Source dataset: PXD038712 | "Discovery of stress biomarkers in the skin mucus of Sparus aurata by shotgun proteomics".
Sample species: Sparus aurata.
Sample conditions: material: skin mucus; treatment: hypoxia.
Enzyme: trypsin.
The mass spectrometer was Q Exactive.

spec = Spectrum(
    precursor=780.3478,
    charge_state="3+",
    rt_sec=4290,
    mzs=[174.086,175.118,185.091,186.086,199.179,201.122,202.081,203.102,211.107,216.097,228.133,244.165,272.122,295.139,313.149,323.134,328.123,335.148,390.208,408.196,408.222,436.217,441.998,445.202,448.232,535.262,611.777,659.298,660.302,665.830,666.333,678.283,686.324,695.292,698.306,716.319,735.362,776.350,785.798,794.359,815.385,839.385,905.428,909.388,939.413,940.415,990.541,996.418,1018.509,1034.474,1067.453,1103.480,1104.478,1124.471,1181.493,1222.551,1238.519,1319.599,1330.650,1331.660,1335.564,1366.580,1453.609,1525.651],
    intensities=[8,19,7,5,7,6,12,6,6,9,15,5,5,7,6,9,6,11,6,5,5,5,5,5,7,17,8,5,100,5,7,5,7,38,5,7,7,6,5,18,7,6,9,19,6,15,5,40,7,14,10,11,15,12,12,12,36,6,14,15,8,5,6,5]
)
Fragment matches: 996.418 y8, 695.292 y5, 1238.519 y12, 175.118 y1, 909.388 y7, 794.359 y6, 535.262 y4, 1104.478 y23-NH3++, 228.133 int(GVA), 202.081 b2, 1181.493 y11, 1124.471 y10, 335.148 y2, 1067.453 y9, 216.097 int(SQ), 174.086 a2, 448.232 y3, 815.385 b9, 716.319 b8, 776.350 y6-H2O, 328.123 b4-H2O, 939.413 y19-NH3++, 1453.609 y14, 201.122 int(SL), 272.122 int(GVD), 1366.580 y13, 698.306 b8-H2O, 659.298 b7, 445.202 b5, 186.086 int(QG)
Assignment: NSSGVDVGVASQGGGASDVC(cam)SLC(cam)R, 99%
Modifications: carbamidomethylation on C20 and carbamidomethylation on C23
Theoretical neutral mass: 2338.0278 Da
Error: -2.6 ppm
Bond coverage: 19 of 23
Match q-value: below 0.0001
Protein match: Grass carp reovirus (GCRV)-induced gene 2p (A0A671Y0D0)
Neutral mass: 2338.022 Da
Residues whose order the peaks leave open: N1-S2, S3-V5, D6-V7